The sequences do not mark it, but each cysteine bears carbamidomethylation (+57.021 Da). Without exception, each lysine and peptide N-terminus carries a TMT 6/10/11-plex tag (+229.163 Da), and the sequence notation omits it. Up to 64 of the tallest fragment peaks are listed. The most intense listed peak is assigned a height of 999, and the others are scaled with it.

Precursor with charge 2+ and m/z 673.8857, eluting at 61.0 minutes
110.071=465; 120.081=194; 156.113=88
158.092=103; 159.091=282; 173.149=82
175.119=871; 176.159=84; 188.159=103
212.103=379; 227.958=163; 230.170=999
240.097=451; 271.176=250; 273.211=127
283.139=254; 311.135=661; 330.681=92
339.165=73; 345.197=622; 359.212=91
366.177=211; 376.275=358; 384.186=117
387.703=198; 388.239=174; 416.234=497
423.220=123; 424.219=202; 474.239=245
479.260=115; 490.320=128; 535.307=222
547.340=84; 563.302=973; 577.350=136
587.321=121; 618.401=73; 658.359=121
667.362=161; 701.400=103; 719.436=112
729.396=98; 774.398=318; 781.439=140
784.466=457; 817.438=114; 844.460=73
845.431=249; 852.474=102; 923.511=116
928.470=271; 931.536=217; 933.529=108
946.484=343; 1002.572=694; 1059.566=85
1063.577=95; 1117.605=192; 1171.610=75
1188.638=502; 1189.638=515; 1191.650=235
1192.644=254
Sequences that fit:
  DAFPNATIIR (prob. 99%)
Mods: only the fixed ones; Measured neutral mass: 1345.757 Da; Order not fixed by the main ion series: P4-N5
Peak assignments: y1 175.119; y7 784.466; y8 931.536; y9 1002.572; b1 345.197; b2 416.234; b3 563.302; b5 774.398; b6 845.431; b7 946.484; b8 1059.566; y1-NH3 158.092; y2-NH3 271.176; b7-H2O 928.470; a2 388.239; a3 535.307; a6 817.438; int PN 212.103; int PNA 283.139; int PNAT 384.186; immonium F 120.081; intact tag 230.170

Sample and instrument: The analysed material came from Drosophila melanogaster. The digesting enzyme was trypsin. Fragmentation: HCD; instrument: Orbitrap Fusion.